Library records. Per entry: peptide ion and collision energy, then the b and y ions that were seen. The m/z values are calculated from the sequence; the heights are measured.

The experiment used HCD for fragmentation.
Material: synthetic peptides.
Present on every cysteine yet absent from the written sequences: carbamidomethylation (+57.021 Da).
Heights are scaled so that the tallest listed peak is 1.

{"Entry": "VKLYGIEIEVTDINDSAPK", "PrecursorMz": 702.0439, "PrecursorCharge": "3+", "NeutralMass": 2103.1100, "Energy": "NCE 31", "mz_values": [147.113, 228.171, 244.166, 315.203, 316.156, 341.255, 402.235, 402.237, 458.779, 480.735, 504.318, 517.262, 523.300, 561.340, 623.358, 631.305, 674.424, 744.389, 803.466, 859.416, 916.550, 960.463, 1045.593, 1059.532, 1144.661, 1188.574, 1360.736], "intensity_values": [0.055, 0.096, 0.421, 0.100, 0.027, 0.035, 0.235, 0.235, 0.027, 0.063, 0.045, 0.155, 0.076, 0.036, 0.043, 0.555, 0.205, 0.424, 0.463, 0.646, 0.267, 1.000, 0.543, 0.357, 0.151, 0.111, 0.068], "assignment": ["y1", "b2", "y2", "y3", "y6 2+", "b3", "y4", "b7 2+", "b8 2+", "y9 2+", "b4", "y5", "b9 2+", "b5", "b11 2+", "y6", "b6", "y7", "b7", "y8", "b8", "y9", "b9", "y10", "b10", "y11", "b12"]}

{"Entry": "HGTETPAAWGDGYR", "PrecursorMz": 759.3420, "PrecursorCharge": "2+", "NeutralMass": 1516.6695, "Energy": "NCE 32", "mz_values": [175.119, 195.088, 296.135, 338.182, 395.204, 425.178, 496.733, 526.226, 567.252, 694.315, 753.331, 765.353, 824.369, 895.406, 951.432, 992.458, 1093.506, 1123.480, 1222.549, 1323.596, 1380.618], "intensity_values": [0.118, 1.000, 0.167, 0.024, 0.631, 0.157, 0.036, 0.159, 0.112, 0.033, 0.177, 0.040, 0.100, 0.062, 0.029, 0.849, 0.262, 0.056, 0.187, 0.314, 0.536], "assignment": ["y1", "b2", "b3", "y2", "y3", "b4", "y9 2+", "b5", "y5", "b7", "y6", "b8", "y7", "y8", "b9", "y9", "y10", "b11", "y11", "y12", "y13"]}

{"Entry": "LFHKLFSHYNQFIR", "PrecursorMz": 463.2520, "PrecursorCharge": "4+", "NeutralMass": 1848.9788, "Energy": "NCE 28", "mz_values": [175.119, 218.139, 261.160, 263.660, 288.203, 320.202, 398.219, 420.722, 429.893, 435.271, 472.579, 484.930, 489.251, 505.782, 526.314, 530.616, 532.767, 563.330, 579.639, 587.314, 606.301, 639.398, 644.335, 662.844, 677.373, 708.365, 726.891, 795.420, 840.436, 977.495, 1064.527], "intensity_values": [0.186, 0.028, 0.092, 0.020, 0.339, 0.036, 0.086, 0.041, 0.096, 0.387, 0.054, 0.045, 0.112, 0.180, 0.105, 1.000, 0.103, 0.204, 0.997, 0.063, 0.192, 0.019, 0.193, 0.245, 0.222, 0.109, 0.424, 0.015, 0.153, 0.015, 0.021], "assignment": ["y1", "y3 2+", "b2", "b4 2+", "y2", "b5 2+", "b3", "y6 2+", "b10 3+", "y3", "b11 3+", "y11 3+", "y7 2+", "b8 2+", "b4", "y12 3+", "y8 2+", "y4", "y13 3+", "b9 2+", "y9 2+", "b5", "b10 2+", "y10 2+", "y5", "b11 2+", "y11 2+", "y12 2+", "y6", "y7", "y8"]}

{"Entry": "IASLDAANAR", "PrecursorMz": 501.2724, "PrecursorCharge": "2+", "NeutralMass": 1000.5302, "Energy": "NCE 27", "mz_values": [175.119, 185.128, 246.156, 272.160, 309.154, 360.199, 365.696, 385.245, 409.212, 431.236, 444.730, 500.271, 502.273, 571.309, 617.300, 730.384, 817.416, 888.453], "intensity_values": [0.014, 0.474, 0.017, 0.175, 0.006, 0.059, 0.026, 0.010, 0.032, 0.138, 0.019, 0.023, 0.289, 0.004, 0.736, 0.203, 1.000, 0.347], "assignment": ["y1", "b2", "y2", "b3", "y6 2+", "y3", "y7 2+", "b4", "y8 2+", "y4", "y9 2+", "b5", "y5", "b6", "y6", "y7", "y8", "y9"]}

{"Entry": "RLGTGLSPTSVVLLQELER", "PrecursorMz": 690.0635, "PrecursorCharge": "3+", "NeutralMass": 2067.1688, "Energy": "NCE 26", "mz_values": [175.119, 270.192, 304.162, 337.677, 343.203, 391.730, 394.219, 417.246, 428.262, 442.253, 450.761, 485.283, 485.769, 500.295, 535.304, 546.288, 549.830, 584.838, 598.367, 641.380, 674.347, 685.399, 692.396, 697.922, 761.951, 787.431, 826.473, 883.015, 883.500, 900.515, 970.532, 999.583, 1069.600, 1098.652, 1168.668, 1185.684, 1281.753, 1286.731, 1394.837], "intensity_values": [0.161, 0.007, 0.248, 0.034, 0.008, 0.017, 0.073, 0.146, 0.022, 0.068, 0.072, 0.023, 0.117, 0.091, 0.375, 0.385, 0.006, 0.673, 0.132, 0.330, 1.000, 0.396, 0.060, 0.102, 0.030, 1.000, 0.093, 0.008, 0.165, 0.945, 0.204, 0.524, 0.422, 0.058, 0.287, 0.057, 0.110, 0.018, 0.035], "assignment": ["y1", "b2", "y2", "y5 2+", "b7 2+", "b8 2+", "y6 2+", "y3", "b4", "b9 2+", "y7 2+", "b5", "b10 2+", "y8 2+", "b11 2+", "y4", "y9 2+", "b12 2+", "b6", "b13 2+", "y5", "b7", "y12 2+", "b14 2+", "b15 2+", "y6", "b16 2+", "b17 2+", "b9", "y7", "b10", "y8", "b11", "y9", "b12", "y10", "b13", "y11", "b14"]}

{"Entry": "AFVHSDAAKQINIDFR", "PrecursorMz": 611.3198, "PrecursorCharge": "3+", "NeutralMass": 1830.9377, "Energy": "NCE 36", "mz_values": [175.119, 219.111, 219.113, 322.187, 437.214, 455.240, 550.298, 657.299, 664.341, 689.360, 728.336, 777.425, 799.373, 905.484, 1104.616], "intensity_values": [0.240, 0.290, 0.290, 1.000, 0.222, 0.157, 0.158, 0.066, 0.492, 0.080, 0.176, 0.518, 0.171, 0.324, 0.065], "assignment": ["y1", "y3 2+", "b2", "y2", "y3", "b4", "y4", "b6", "y5", "y12 2+", "b7", "y6", "b8", "y7", "y9"]}

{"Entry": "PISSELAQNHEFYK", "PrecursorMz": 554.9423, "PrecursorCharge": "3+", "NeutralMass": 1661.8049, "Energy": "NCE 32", "mz_values": [147.113, 211.144, 298.176, 310.176, 362.177, 385.208, 419.198, 457.245, 483.227, 514.251, 518.746, 539.270, 575.288, 586.287, 603.791, 627.335, 639.809, 677.325, 683.325, 698.372, 723.346, 726.841, 783.383, 837.389, 965.448, 1036.485, 1149.569, 1278.611, 1365.643], "intensity_values": [0.290, 0.357, 0.120, 0.199, 0.042, 0.022, 0.034, 0.138, 0.027, 0.115, 0.137, 0.022, 0.188, 0.131, 0.089, 0.092, 0.110, 0.036, 0.198, 0.027, 0.170, 1.000, 0.243, 0.206, 0.177, 0.352, 0.126, 0.046, 0.026], "assignment": ["y1", "b2", "b3", "y2", "y5 2+", "b4", "y6 2+", "y3", "y7 2+", "b5", "y8 2+", "b10 2+", "y9 2+", "y4", "b11 2+", "b6", "y10 2+", "b12 2+", "y11 2+", "b7", "y5", "y12 2+", "y13 2+", "y6", "y7", "y8", "y9", "y10", "y11"]}

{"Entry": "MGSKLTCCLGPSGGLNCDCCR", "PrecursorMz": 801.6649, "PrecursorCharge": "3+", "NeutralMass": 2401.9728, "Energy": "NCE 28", "mz_values": [175.119, 189.069, 276.101, 335.150, 385.623, 404.196, 442.644, 469.698, 495.180, 499.186, 517.280, 527.697, 554.751, 556.208, 599.724, 610.207, 618.328, 646.793, 648.250, 676.761, 703.815, 733.303, 760.357, 770.238, 778.359, 817.378, 884.281, 938.389, 997.365, 1051.473, 1054.386, 1108.495, 1111.408, 1136.473, 1198.440, 1292.580, 1295.493, 1352.514, 1406.623, 1465.598], "intensity_values": [0.109, 0.041, 0.033, 0.090, 0.052, 0.070, 0.123, 0.108, 0.397, 0.047, 0.110, 0.022, 0.086, 0.042, 0.055, 0.313, 0.145, 0.021, 1.000, 0.488, 0.024, 0.053, 0.068, 0.529, 0.153, 0.026, 0.896, 0.313, 0.257, 0.314, 0.435, 0.504, 0.721, 0.071, 0.408, 0.035, 0.552, 0.577, 0.038, 0.035], "assignment": ["y1", "b2", "b3", "y2", "y5 2+", "b4", "y6 2+", "b8 2+", "y3", "y7 2+", "b5", "y8 2+", "b10 2+", "y9 2+", "y10 2+", "y4", "b6", "b12 2+", "y11 2+", "y12 2+", "b14 2+", "y13 2+", "b15 2+", "y5", "b7", "b16 2+", "y6", "b8", "y7", "b9", "y8", "b10", "y9", "y20 2+", "y10", "b12", "y11", "y12", "b14", "y13"]}

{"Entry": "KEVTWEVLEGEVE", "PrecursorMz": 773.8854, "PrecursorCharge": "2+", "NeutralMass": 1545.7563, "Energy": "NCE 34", "mz_values": [148.060, 247.129, 258.145, 357.213, 387.195, 436.729, 458.261, 644.340, 773.383, 774.388], "intensity_values": [1.000, 0.852, 0.132, 0.252, 0.073, 0.035, 0.136, 0.176, 0.867, 0.293], "assignment": ["y1", "y2", "b2", "b3", "b6 2+", "b7 2+", "b4", "b5", "b6", "y7"]}

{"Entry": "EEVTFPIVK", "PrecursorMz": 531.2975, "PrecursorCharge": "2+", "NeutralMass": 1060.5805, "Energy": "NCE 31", "mz_values": [147.113, 228.663, 246.181, 259.092, 302.197, 352.721, 358.161, 359.265, 402.255, 456.318, 603.386, 704.434, 803.503, 932.545], "intensity_values": [0.108, 0.010, 0.192, 0.319, 0.010, 0.022, 0.023, 0.036, 0.022, 1.000, 0.533, 0.965, 0.428, 0.024], "assignment": ["y1", "y4 2+", "y2", "b2", "y5 2+", "y6 2+", "b3", "y3", "y7 2+", "y4", "y5", "y6", "y7", "y8"]}

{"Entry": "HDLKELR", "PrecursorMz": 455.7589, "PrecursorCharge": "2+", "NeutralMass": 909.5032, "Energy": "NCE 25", "mz_values": [175.119, 253.093, 288.203, 366.177, 387.229, 417.246, 494.272, 545.341, 623.315, 658.425, 736.399, 773.452], "intensity_values": [0.151, 1.000, 0.686, 0.090, 0.175, 0.088, 0.031, 0.239, 0.281, 0.864, 0.042, 0.773], "assignment": ["y1", "b2", "y2", "b3", "y6 2+", "y3", "b4", "y4", "b5", "y5", "b6", "y6"]}

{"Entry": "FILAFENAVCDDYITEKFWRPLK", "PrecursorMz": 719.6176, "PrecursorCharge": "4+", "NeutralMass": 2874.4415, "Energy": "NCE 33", "mz_values": [147.113, 261.160, 357.250, 374.244, 445.281, 487.800, 513.351, 592.349, 602.846, 624.310, 657.333, 659.388, 699.430, 721.392, 740.919, 798.433, 835.435, 846.498, 855.946, 906.472, 935.961, 974.593, 985.496, 1021.014, 1078.036, 1103.636, 1142.557, 1204.684, 1317.768], "intensity_values": [0.058, 0.392, 0.111, 0.115, 0.101, 0.021, 0.098, 0.046, 0.086, 0.089, 0.037, 0.082, 0.105, 0.066, 0.190, 0.157, 0.099, 0.174, 0.242, 0.146, 1.000, 0.099, 0.338, 0.097, 0.124, 0.045, 0.062, 0.189, 0.043], "assignment": ["y1", "b2", "y3", "b3", "b4", "y7 2+", "y4", "b5", "y9 2+", "y14 3+", "y15 3+", "y10 2+", "y5", "b6", "y11 2+", "y12 2+", "b7", "y6", "y13 2+", "b8", "y14 2+", "y7", "y15 2+", "y16 2+", "y17 2+", "y8", "y18 2+", "y9", "y10"]}

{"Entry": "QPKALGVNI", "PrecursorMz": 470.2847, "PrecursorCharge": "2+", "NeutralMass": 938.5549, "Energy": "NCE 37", "mz_values": [132.102, 226.119, 246.145, 354.214, 404.737, 425.251, 538.335, 595.356, 694.425, 808.468], "intensity_values": [1.000, 0.173, 0.722, 0.142, 0.060, 0.119, 0.068, 0.127, 0.127, 0.075], "assignment": ["y1", "b2", "y2", "b3", "b8 2+", "b4", "b5", "b6", "b7", "b8"]}

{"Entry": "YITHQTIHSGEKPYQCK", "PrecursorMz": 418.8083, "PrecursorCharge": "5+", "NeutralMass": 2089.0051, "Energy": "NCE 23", "mz_values": [147.113, 258.134, 277.155, 307.143, 322.164, 332.175, 348.163, 361.186, 366.175, 411.861, 435.202, 449.556, 483.238, 497.759, 498.256, 505.242, 515.261, 525.924, 548.758, 571.611, 605.293, 617.288, 695.318, 744.367], "intensity_values": [0.029, 0.173, 0.228, 0.052, 0.039, 0.155, 0.263, 0.054, 0.178, 0.247, 0.047, 0.050, 1.000, 0.069, 0.069, 0.267, 0.083, 0.386, 0.700, 0.703, 0.372, 0.158, 0.174, 0.043], "assignment": ["y1", "b4 2+", "b2", "y2", "b5 2+", "b8 3+", "y5 2+", "b9 3+", "y9 3+", "y10 3+", "y3", "y11 3+", "y12 3+", "b8 2+", "b13 3+", "y8 2+", "b4", "y13 3+", "y9 2+", "y14 3+", "y15 3+", "y10 2+", "y5", "b6"]}